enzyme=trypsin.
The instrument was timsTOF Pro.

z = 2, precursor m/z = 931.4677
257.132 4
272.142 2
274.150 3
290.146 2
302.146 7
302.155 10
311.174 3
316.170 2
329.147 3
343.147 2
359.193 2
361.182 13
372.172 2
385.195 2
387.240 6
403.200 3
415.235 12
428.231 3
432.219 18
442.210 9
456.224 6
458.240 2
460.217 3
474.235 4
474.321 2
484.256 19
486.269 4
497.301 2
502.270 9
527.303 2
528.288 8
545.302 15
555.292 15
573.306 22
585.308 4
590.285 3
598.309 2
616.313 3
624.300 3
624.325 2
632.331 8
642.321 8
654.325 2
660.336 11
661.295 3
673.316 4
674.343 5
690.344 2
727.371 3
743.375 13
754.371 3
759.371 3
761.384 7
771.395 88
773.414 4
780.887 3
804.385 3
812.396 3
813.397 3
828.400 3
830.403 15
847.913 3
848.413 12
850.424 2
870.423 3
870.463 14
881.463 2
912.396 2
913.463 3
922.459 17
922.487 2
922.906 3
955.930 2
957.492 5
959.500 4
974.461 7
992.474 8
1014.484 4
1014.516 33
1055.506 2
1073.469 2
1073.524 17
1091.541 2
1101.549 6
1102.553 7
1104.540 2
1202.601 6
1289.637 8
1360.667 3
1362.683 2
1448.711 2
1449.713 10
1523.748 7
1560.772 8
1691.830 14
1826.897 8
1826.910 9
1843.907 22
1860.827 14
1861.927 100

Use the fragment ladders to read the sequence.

From precursor m/z 931.4677 and charge 2+, the neutral mass comes to 1860.921 Da.

The y ions, taken from the C-terminus, build up from water plus a proton (19.018):
y2 290.146: +271.128 = a gap that could be D + R
y3 361.182: +71.036 = A
y4 432.219: +71.037 = A
y5 545.302: +113.083 = L/I
y6 674.343: +129.041 = E
y7 771.395: +97.052 = P
y8 870.463: +99.068 = V
y9 957.492: +87.029 = S
y10 1014.516: +57.024 = G
y11 1101.549: +87.033 = S
y12 1202.601: +101.052 = T
y13 1289.637: +87.036 = S
y14 1360.667: +71.030 = A
y16 1560.772: +200.105 = a gap that could be L/I + S, or T + V
y17 1691.830: +131.058 = M
Remainder from the last y ion to MH+: 170.10 = a gap that could be A + V, or G + L/I

Stepping through the b ions from the N-terminus, beginning from a proton (1.007):
b ion 302.155: +301.148 = an unread stretch
b ion 415.235: +113.080 = L/I
b ion 502.270: +87.035 = S
b ion 573.306: +71.036 = A
b ion 660.336: +87.030 = S
b ion 761.384: +101.048 = T
b ion 848.413: +87.029 = S
b ion 992.474: +144.061 = a gap that could be G + S
b ion 1091.541: +99.067 = V

What the steps support is [170.10]MLSASTSGSVPELAA[271.128]; they leave the rest open. Leu and Ile weigh the same, so both are written L.

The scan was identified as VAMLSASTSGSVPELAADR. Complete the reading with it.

- VA: calculated 170.106, observed 170.10
- DR: calculated 271.128, observed 271.128
The whole peptide comes to 1860.925 Da, against 1860.921 measured.

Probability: 99%
Matched peaks: 1861.927 is prec, 771.395 is y7, 1014.516 is y10, 573.306 is b6, 484.256 is b5-H2O, 432.219 is y4, 922.459 is prec-H2O 2+, 1073.524 is b12-H2O, 545.302 is y5, 830.403 is b9-H2O, 555.292 is b6-H2O, 1691.830 is y17, 870.463 is y8, 743.375 is b8-H2O, 361.182 is y3, 415.235 is b4, 848.413 is b9, 660.336 is b7, 302.155 is b3, 502.270 is b5, 992.474 is b11, 1289.637 is y13, 642.321 is b7-H2O, 1560.772 is y16, 761.384 is b8, 1102.553 is y11 M+1, 974.461 is b11-H2O, 387.240 is a4, 1202.601 is y12, 1101.549 is y11, 674.343 is y6, 957.492 is y9, 754.371 is y7-NH3, 780.887 is y16 2+, 1360.667 is y14, 403.200 is internal AMLS, 1091.541 is b12, 359.193 is internal LSAS, 290.146 is y2, 316.170 is internal AML